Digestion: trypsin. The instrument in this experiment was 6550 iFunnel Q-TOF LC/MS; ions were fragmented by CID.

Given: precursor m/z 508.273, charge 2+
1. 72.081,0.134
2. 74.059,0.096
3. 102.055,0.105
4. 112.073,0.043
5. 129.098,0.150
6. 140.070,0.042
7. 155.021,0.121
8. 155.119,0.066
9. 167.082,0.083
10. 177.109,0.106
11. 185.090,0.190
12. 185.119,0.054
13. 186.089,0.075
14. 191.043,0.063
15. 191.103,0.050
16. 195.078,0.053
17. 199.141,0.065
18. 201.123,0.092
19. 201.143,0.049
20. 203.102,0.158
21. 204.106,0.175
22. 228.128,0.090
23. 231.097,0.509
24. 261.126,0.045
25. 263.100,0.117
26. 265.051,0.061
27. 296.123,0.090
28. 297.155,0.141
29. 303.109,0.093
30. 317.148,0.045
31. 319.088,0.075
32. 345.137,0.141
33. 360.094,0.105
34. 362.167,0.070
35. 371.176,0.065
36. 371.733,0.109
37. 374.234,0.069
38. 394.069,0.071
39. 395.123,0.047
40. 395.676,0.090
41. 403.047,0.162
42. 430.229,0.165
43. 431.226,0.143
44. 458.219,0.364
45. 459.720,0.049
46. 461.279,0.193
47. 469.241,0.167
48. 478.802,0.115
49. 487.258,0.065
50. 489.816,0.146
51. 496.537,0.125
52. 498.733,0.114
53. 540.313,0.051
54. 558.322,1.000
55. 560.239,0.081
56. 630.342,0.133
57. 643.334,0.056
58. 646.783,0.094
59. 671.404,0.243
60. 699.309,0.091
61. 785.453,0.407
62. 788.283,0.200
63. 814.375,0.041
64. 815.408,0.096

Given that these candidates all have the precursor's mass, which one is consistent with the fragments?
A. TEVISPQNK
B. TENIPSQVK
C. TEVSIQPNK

Option B, TENIPSQVK. b and y ions matched to peaks: 2 for A, 8 for B and 2 for C.

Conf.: confident, 99%
Peak identities:
| m/z | ion |
|---|---|
| 558.32 | y5 |
| 231.10 | b2 |
| 785.45 | y7 |
| 458.22 | b4 |
| 671.40 | y6 |
| 461.28 | y4 |
| 185.09 | int PS |
| 430.23 | a4 |
| 203.10 | a2 |
| 345.14 | b3 |
| 72.08 | V immonium |
| 102.06 | E immonium |
| 74.06 | a1 |
| 167.08 | int PS-H2O |
| 374.23 | y3 |
| 540.31 | y5-H2O |
| 317.15 | a3 |